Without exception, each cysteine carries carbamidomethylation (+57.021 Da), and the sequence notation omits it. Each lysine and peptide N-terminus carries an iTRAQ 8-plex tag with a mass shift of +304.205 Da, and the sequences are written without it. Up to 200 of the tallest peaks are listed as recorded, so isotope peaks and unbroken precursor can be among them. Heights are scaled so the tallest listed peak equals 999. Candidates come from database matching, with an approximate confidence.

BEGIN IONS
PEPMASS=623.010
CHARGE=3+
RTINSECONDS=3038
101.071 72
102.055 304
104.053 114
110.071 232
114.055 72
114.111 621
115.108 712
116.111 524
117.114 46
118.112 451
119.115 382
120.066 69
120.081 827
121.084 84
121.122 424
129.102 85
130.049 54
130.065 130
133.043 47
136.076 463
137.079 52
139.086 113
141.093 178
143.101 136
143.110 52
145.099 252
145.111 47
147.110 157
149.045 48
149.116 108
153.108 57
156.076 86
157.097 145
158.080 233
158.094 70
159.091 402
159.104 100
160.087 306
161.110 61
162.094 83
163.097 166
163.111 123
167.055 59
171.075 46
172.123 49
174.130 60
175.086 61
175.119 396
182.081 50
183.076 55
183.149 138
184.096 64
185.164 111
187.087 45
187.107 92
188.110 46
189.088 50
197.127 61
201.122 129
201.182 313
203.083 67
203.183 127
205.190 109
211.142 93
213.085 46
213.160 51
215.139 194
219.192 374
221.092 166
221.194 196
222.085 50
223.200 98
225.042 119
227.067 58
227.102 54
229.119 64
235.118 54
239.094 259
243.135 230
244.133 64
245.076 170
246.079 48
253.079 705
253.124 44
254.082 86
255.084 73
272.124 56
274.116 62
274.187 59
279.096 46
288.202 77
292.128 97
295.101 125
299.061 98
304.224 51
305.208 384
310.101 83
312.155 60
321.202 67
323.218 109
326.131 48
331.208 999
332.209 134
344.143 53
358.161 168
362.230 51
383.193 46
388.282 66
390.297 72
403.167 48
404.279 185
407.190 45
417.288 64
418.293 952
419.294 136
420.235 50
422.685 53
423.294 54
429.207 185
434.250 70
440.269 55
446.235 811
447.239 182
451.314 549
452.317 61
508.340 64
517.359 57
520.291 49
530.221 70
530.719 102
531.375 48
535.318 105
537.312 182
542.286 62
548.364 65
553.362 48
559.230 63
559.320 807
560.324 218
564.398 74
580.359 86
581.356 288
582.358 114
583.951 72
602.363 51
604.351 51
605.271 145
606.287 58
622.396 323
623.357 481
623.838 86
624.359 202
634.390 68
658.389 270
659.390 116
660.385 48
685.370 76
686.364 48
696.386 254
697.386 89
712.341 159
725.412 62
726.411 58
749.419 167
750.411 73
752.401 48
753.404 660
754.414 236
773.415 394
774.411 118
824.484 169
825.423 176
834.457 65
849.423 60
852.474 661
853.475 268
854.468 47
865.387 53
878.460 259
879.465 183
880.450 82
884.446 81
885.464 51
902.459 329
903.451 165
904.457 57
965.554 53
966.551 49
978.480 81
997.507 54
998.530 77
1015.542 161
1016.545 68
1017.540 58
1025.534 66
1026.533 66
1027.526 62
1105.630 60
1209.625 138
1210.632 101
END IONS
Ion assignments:
175.119: y1 +R
274.187: y2 +V
331.208: y3 +G
446.235: y4 +N[Deamidated]
559.320: y5 +I
658.389: y6 +V
773.415: y7 +D
902.459: y8 +E
1015.542: y9 +I
418.293: b1 +I
581.356: b2 +Y
696.386: b3 +N[Deamidated]
753.404: b4 +G
852.474: b5 +V
965.554: b6 +I
1209.625: b8 +ED
158.094: y1-NH3
429.207: y4-NH3
542.286: y5-NH3
884.446: y8-H2O
834.457: b5-H2O
390.297: a1
553.362: a2
725.412: a4
824.484: a5
129.102: int. GV-CO
157.097: int. GV
185.164: int. VI-CO
201.122: int. IN[Deamidated]-CO
213.160: int. VI
215.139: int. IE-CO
227.067: int. ED-H2O
229.119: int. IN[Deamidated]
243.135: int. IE
245.076: int. ED
272.124: int. N[Deamidated]GV
279.096: int. YN[Deamidated]
326.131: int. EDV-H2O
344.143: int. EDV
358.161: int. IED
102.055: imm. E
136.076: imm. Y
114.111: tag reporter
115.108: tag reporter
116.111: tag reporter
117.114: tag reporter
118.112: tag reporter
119.115: tag reporter
121.122: tag reporter
137.079: imm. Y iso1
246.079: int. ED iso1
332.209: y3 iso1
419.294: b1 iso1
447.239: y4 iso1
560.324: y5 iso1
582.358: b2 iso1
659.390: y6 iso1
697.386: b3 iso1
726.411: a4 iso1
754.414: b4 iso1
853.475: b5 iso1
966.551: b6 iso1
1016.545: y9 iso1
1017.540: y9 iso2
1210.632: b8 iso1
Sequence: IYN[Deamidated]GVIEDVIN[Deamidated]GVR - very high
Elemental formula: C76[13C]7H135N20[15N]O27 | Monoisotopic mass: 1866.0041 Da | Matched intensity: 49% | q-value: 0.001 | Protein: Putative transcription initiation factor IIA subunit 1 (C7M84_010452, A0A423T4B8) | Organism: Penaeus vannamei | Precursor neutral mass: 1866.008 Da | Stretches of unproven order: none

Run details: Origin (species): Penaeus vannamei. Experimental condition: material: hepatopancreas; treatment: white spot syndrome virus infection; time: 12 h post infection. The peptides come from proteins digested with trypsin. Data acquired on Q Exactive HF.